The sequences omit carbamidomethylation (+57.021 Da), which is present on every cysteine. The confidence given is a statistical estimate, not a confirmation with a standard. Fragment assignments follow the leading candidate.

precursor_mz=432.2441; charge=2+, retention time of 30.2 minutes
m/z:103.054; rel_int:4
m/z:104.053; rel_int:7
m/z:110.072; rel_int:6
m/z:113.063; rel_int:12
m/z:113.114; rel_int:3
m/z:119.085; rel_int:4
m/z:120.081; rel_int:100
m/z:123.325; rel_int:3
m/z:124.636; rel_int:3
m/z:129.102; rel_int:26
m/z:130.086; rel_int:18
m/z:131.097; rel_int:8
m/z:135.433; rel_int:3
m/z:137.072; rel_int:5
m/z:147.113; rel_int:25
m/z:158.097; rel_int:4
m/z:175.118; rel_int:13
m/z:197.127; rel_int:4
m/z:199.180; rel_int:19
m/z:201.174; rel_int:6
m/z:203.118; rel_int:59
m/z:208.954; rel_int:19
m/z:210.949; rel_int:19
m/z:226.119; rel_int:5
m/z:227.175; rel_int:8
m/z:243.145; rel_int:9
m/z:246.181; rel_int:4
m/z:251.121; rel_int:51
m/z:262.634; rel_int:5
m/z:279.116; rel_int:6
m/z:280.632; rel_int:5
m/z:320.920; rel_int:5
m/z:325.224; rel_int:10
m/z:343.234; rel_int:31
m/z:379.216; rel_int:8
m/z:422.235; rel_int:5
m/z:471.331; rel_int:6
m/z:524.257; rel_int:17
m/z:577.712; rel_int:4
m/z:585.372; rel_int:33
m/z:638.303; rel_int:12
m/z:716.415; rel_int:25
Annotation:
m/z 120.081: Imm-F
m/z 251.121: a2
m/z 585.372: y5
m/z 343.234: y3
m/z 129.102: y1-H2O
m/z 716.415: y6
m/z 147.113: y1
m/z 130.086: y1-NH3
m/z 325.224: y3-H2O
m/z 243.145: internal-NK
m/z 104.053: Imm-M
m/z 471.331: y4
m/z 279.116: b2
m/z 197.127: internal-PV
m/z 246.181: y2
Potential peptides:
  FMNKPVK 99%
Modifications: none; Calculated monoisotopic mass: 862.4735 Da; Error: +0.2 ppm; Share of listed intensity explained: 58%; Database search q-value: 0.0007; Precursor neutral mass: 862.474 Da; Residues whose order the peaks leave open: none

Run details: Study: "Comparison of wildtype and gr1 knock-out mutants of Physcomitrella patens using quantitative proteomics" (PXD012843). The biological source of the sample is Physcomitrium patens. Protein cleavage by trypsin. Instrument used: Q Exactive. Fragmentation used: HCD.